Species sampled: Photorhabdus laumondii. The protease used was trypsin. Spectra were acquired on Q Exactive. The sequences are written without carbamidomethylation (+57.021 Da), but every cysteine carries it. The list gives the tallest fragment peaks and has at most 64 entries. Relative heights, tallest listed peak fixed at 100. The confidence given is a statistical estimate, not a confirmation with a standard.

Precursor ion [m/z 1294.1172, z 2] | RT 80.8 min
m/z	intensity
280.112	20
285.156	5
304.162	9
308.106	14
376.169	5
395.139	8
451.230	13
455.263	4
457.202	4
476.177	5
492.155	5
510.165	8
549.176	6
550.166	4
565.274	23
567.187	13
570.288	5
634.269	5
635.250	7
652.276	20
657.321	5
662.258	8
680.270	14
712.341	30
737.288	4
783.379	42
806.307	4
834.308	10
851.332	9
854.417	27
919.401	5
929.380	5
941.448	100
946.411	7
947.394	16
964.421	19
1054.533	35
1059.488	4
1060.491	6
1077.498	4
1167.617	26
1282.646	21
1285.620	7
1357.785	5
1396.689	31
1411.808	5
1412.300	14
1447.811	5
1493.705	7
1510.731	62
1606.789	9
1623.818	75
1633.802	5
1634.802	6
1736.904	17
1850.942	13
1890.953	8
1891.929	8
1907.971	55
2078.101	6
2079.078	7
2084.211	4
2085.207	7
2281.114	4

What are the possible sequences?
#1 CFSDGIGNILNNDLISAAFNFER | 0.99

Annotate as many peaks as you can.
- 941.448: y8
- 1623.818: y14
- 1510.731: y13
- 1907.971: y17
- 783.379: y6
- 1054.533: y9
- 1396.689: y12
- 712.341: y5
- 854.417: y7
- 1167.617: y10
- 565.274: y4
- 1282.646: y11
- 652.276: a6
- 280.112: a2
- 964.421: b9
- 1736.904: y15
- 947.394: b9-NH3
- 308.106: b2
- 680.270: b6
- 567.187: b5
- 451.230: y3
- 1850.942: y16
- 834.308: b8-NH3
- 851.332: b8
- 1606.789: y14-NH3
- 304.162: y2
- 395.139: b3
- 510.165: b4
- 662.258: b6-H2O
- 1493.705: y13-NH3
- 946.411: b9-H2O
- 549.176: b5-H2O
- 285.156: internal-IGN
- 492.155: b4-H2O
- 455.263: internal-NILN
- 1059.488: b10-H2O
- 1077.498: b10
- 457.202: internal-LNND
- 737.288: b7

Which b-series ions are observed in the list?
b2, b3, b4, b5, b6, b7, b8, b9 and b10.

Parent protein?
Uncharacterized protein (GPY51_03190, A0A6L9JNA3), residues 143 to 165.

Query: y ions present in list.
y2, y3, y4, y5, y6, y7, y8, y9, y10, y11, y12, y13, y14, y15, y16 and y17.